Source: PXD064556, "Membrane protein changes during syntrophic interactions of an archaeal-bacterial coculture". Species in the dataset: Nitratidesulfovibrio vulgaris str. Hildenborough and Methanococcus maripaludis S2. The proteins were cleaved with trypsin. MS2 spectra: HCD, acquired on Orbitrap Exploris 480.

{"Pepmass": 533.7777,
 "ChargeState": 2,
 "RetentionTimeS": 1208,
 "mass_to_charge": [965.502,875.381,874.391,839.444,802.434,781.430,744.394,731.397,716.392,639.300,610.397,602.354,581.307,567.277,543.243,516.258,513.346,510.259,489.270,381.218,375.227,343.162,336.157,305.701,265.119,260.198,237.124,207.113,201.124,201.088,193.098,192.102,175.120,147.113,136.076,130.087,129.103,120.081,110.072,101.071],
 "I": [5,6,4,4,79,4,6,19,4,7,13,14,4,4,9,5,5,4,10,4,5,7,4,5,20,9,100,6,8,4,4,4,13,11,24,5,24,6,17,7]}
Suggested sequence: TYAEINDLK
Probability correct: 99%
Mods: none
Chemical formula: C47H75N11O17
Precursor error: +6.2 ppm
Backbone bonds with an ion: 8 of 8
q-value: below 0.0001
Species: Methanococcus maripaludis
Observed mass: 1065.541 Da
Stretches of unproven order: none
Fragment matches:
y(1)-H2O	129.103
y(1)-NH3	130.087
immonium Y	136.076
y(1)	147.113
int AE	201.088
a(2)	237.124
y(2)	260.198
b(2)	265.119
b(3)	336.157
int IND	343.162
y(3)	375.227
y(4)	489.270
y(5)	602.354
y(6)	731.397
y(7)	802.434
y(8)	965.502